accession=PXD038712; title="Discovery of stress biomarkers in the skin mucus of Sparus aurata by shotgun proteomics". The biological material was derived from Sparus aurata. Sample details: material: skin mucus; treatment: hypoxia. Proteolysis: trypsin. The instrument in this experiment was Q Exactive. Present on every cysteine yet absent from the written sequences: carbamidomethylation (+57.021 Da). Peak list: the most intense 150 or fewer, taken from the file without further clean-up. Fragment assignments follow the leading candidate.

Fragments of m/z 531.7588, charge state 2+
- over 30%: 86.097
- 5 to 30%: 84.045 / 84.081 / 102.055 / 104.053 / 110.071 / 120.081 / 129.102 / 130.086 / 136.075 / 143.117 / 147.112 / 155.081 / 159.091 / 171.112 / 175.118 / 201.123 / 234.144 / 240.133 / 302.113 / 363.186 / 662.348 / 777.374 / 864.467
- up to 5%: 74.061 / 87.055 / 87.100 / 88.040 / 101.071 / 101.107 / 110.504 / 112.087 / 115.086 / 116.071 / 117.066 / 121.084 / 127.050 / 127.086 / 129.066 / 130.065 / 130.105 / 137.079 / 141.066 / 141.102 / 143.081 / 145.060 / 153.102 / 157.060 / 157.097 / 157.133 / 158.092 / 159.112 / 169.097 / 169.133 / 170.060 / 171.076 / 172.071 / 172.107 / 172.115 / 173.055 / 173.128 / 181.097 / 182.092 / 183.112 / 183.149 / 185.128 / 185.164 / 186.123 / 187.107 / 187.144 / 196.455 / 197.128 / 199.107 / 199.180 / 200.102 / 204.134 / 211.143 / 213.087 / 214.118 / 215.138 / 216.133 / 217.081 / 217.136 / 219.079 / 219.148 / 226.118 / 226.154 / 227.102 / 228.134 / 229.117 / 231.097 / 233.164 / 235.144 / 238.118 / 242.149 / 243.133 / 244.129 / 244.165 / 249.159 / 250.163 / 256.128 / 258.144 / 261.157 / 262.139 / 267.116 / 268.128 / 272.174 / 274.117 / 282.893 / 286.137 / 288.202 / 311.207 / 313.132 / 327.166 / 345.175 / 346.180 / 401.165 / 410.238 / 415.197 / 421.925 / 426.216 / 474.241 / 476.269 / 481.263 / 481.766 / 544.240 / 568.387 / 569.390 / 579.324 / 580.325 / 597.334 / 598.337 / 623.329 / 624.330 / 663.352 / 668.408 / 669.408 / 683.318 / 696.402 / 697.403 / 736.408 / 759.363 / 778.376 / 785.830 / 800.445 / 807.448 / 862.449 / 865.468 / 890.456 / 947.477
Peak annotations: y1 +K at 147.112; y2 +S at 234.144; y3 +E at 363.186; y4 +L at 476.269; y5 +W at 662.348; y6 +D at 777.374; y7 +I at 890.456; y8 +G at 947.477; y8²⁺ at 474.241; b2 +DG at 173.055; b3 +I at 286.137; b4 +D at 401.165; y1-H2O at 129.102; y1-NH3 at 130.086; y2-H2O at 216.133; y3-H2O at 345.175; y6-H2O at 759.363; b3-H2O at 268.128; a1 at 88.040; a2 at 145.060; a3 at 258.144; internal-GI-CO at 143.117; internal-GI at 171.112; internal-ID-CO at 201.123; internal-LE-CO at 215.138; internal-ES at 217.081; internal-ID at 229.117; internal-LE at 243.133; internal-DW-CO at 274.117; internal-DW at 302.113; internal-IDW at 415.197; internal-DWLE at 544.240; imm(E-H2O) at 84.045; imm(K-NH3) at 84.081; imm(L/I) at 86.097; imm(K) at 101.107; imm(E) at 102.055; imm(W) at 159.091; imm(L/I) M+1 at 87.100; y1-H2O M+1 at 130.105; internal-GI M+1 at 172.115; y2 M+1 at 235.144; y3-H2O M+1 at 346.180; y5 M+1 at 663.352; y6 M+1 at 778.376
ID: DGIDWLESK
Match confidence: 99%
Modifications: none
Chemical formula: C47H71N11O17
Calculated monoisotopic mass: 1061.5029 Da
Precursor mass error: +0.1 ppm
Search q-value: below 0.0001
Protein match: Deoxycytidylate deaminase (A0A671VX37)
Position in protein: 73-81
Measured neutral mass: 1061.503 Da
Stretches of unproven order: none